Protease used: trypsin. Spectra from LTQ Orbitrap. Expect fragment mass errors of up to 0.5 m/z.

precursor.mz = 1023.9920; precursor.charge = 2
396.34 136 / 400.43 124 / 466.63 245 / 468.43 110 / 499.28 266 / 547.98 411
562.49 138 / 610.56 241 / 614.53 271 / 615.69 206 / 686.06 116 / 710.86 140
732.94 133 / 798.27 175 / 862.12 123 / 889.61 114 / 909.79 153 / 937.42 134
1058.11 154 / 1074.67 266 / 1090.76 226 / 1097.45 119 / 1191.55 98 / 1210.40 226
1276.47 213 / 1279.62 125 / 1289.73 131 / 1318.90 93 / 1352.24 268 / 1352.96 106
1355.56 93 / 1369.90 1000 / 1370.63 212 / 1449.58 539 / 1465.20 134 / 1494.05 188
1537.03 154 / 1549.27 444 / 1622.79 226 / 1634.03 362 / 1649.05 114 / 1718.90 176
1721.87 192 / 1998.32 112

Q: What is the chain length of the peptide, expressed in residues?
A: Peptide length = 19 residues.

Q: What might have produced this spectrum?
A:
1. QVSVALPS[+79.9663]LDDDIDVGPAR [high]
2. QVS[+79.9663]VALPSLDDDIDVGPAR [very low]
These differ only in where the modification sits.

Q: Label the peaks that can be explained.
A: y(4) (400.43), y(5) (499.28), y(6) (614.53), y(13) (1449.58), y(15) (1634.03), b(10) (1090.76), y(14)-H3PO4(2+) (732.94), y(17)-H3PO4 (1721.87), b(4)-H2O (396.34), b(5)-NH3 (468.43)

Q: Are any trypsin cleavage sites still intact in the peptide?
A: No, none.

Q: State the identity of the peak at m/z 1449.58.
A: The peak at m/z 1449.58 is assigned to y(13), which represents the last 13 residues (PSLDDDIDVGPAR), charge 1+.

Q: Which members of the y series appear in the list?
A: y4, y5, y6, y13 and y15.

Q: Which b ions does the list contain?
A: b10.